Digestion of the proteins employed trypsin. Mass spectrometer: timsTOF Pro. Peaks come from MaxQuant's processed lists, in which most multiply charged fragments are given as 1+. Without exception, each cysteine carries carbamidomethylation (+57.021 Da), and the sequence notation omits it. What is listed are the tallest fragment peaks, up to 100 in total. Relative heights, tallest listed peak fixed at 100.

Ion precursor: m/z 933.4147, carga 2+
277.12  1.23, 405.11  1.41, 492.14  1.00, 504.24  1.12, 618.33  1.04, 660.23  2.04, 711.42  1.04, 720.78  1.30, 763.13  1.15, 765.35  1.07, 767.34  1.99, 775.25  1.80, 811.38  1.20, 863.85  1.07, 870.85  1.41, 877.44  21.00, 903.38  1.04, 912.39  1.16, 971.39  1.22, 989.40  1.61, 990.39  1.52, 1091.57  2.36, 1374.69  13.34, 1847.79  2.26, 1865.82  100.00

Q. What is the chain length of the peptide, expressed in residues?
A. Residue count: 15.

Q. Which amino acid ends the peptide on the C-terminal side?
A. That is arginine (R).

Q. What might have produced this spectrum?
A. EDCSPADK[+86.0368]PYIEEAR [90%]

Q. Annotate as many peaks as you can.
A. b3 (405.11); b4 (492.14); y4 (504.24); b6 (660.23); b7 (775.25); y13++ (811.38); y7 (877.44); b8-H2O (971.39); b8 (989.40); y8 (1091.57); y11 (1374.69); precursor (1865.82)